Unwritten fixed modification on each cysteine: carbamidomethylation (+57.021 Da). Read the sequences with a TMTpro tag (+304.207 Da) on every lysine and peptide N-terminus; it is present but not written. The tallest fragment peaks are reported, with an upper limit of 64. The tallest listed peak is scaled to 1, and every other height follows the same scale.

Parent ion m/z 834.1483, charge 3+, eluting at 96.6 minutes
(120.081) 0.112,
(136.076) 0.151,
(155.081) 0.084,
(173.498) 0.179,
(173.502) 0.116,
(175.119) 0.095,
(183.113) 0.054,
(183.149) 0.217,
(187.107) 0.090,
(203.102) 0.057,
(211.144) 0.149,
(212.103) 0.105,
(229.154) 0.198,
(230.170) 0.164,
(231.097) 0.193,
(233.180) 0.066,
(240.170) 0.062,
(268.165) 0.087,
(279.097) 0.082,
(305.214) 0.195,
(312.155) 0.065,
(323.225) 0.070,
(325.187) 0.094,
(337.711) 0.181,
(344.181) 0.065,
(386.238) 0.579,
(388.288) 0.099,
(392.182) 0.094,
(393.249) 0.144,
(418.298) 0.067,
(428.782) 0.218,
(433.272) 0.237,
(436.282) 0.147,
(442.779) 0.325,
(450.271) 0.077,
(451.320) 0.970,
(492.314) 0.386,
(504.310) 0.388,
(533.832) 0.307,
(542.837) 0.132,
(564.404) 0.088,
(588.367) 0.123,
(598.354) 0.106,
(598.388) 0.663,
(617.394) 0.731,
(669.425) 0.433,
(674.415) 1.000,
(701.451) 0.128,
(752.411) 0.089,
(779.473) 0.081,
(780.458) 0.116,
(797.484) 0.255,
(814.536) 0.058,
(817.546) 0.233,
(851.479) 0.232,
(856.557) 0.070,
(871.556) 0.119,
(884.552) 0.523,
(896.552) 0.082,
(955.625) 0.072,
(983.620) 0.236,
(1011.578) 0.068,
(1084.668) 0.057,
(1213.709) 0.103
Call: QALGPLVTELYDVQAFK
How sure: secure, 99%
Elemental formula: C104[13C]14H188N22[15N]4O32; Monoisotopic mass: 2499.4234 Da; Precursor mass error: -0.1 ppm; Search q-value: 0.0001; Source protein: Uridine 5'-monophosphate synthase (Umps, A0ABK0M2N2); Protein positions: 6-22; Neutral mass: 2499.423 Da
Annotation: 120.081 = imm. F, 136.076 = imm. Y, 155.081 = int. GP, 183.149 = int. PL-CO, 203.102 = int. TE-CO, 211.144 = int. PL, 231.097 = int. TE, 268.165 = int. LGP, 279.097 = int. YD, 305.214 = tag ion, 344.181 = int. TEL, 392.182 = int. LYD, 433.272 = b1, 451.320 = y1, 504.310 = b2, 598.388 = y2, 617.394 = b3, 669.425 = y3, 674.415 = b4, 779.473 = y4-H2O, 780.458 = y4-NH3, 797.484 = y4, 856.557 = a6, 884.552 = b6, 896.552 = y5, 955.625 = a7, 983.620 = b7, 1011.578 = y6, 1084.668 = b8, 1213.709 = b9

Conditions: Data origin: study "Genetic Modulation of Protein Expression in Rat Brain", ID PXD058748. The biological source of the sample is Rattus norvegicus. The sample: material: whole brain. Proteins were cut into peptides with trypsin. Recorded with HCD fragmentation (instrument: Orbitrap Fusion).